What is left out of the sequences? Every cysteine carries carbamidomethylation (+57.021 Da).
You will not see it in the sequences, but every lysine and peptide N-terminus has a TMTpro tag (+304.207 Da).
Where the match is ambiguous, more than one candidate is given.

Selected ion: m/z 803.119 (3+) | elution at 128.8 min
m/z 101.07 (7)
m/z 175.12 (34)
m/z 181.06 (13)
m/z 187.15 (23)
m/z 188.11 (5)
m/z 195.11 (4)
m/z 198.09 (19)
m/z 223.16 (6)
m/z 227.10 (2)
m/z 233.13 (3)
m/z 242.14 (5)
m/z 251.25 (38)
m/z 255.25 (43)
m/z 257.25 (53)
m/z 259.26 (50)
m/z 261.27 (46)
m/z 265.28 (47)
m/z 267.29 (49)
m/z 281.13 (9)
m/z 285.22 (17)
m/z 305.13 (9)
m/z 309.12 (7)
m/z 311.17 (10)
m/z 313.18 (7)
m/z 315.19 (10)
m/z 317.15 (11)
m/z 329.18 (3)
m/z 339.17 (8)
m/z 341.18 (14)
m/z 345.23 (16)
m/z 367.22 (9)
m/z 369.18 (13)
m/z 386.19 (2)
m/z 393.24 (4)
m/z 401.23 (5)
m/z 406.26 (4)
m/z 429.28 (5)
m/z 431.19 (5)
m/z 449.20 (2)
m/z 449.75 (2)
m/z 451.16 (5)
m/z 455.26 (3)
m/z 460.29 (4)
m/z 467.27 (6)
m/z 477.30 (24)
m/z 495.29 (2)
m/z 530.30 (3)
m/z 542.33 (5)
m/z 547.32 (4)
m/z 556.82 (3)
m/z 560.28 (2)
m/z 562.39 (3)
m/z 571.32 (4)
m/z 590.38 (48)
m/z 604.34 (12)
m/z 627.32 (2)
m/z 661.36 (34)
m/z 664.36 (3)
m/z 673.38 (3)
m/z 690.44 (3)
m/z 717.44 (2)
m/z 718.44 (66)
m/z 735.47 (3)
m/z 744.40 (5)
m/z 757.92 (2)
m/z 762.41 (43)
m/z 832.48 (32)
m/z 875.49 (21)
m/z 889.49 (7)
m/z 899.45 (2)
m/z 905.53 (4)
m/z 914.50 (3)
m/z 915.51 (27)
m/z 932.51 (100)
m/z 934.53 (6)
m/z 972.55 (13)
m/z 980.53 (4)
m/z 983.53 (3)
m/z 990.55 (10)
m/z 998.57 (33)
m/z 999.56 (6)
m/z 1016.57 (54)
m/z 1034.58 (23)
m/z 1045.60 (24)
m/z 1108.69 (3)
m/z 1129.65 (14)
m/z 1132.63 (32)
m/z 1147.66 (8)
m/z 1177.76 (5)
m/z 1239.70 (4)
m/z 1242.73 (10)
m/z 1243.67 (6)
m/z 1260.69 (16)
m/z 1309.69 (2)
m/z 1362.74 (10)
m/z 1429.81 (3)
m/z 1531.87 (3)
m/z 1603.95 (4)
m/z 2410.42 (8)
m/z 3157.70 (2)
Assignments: 175.12 (y_1+), 460.29 (y_4+), 547.32 (y_5+), 604.34 (y_6+), 661.36 (y_7+), 762.41 (y_8+), 875.49 (y_9+), 932.51 (y_10+), 1045.60 (y_11+), 1132.63 (y_12+), 1260.69 (y_13+), 406.26 (b_1+), 477.30 (b_2+), 590.38 (b_3+), 718.44 (b_4+), 832.48 (b_5+), 1034.58 (b_7+), 1147.66 (b_8+), 1362.74 (b_10+), 744.40 (y_8-H2O+), 914.50 (y_10-H2O+), 1243.67 (y_13-NH3+), 915.51 (b_6-H2O+), 1016.57 (b_7-H2O+), 1129.65 (b_8-H2O+), 562.39 (a_3+), 690.44 (a_4+), 329.18 (internal LQS), 101.07 (Q immonium)
Peptide call: TALQNTTLQSLGLTGGSATIR
Est. probability: 0.99
Molecular formula: C96[13C]7H180N28[15N]2O35
Calculated mass: 2406.3403 Da
Intensity explained: 47%
Bonds covered: 17 of 20
Neutral mass: 2406.335 Da
Residues whose order the peaks leave open: A18-I20

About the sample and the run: The sample was prepared from Cricetulus griseus. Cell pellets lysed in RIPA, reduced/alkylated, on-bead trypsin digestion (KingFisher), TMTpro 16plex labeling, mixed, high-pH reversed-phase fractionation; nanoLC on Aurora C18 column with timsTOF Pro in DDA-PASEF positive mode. Sample details: run type: fraction series; strain: CHO-K1 GS; material: cells; extract: tryptic peptides, high pH reversed-phase fraction; fraction: fraction 4. The proteins underwent trypsin digestion. Instrument of acquisition: timsTOF Pro.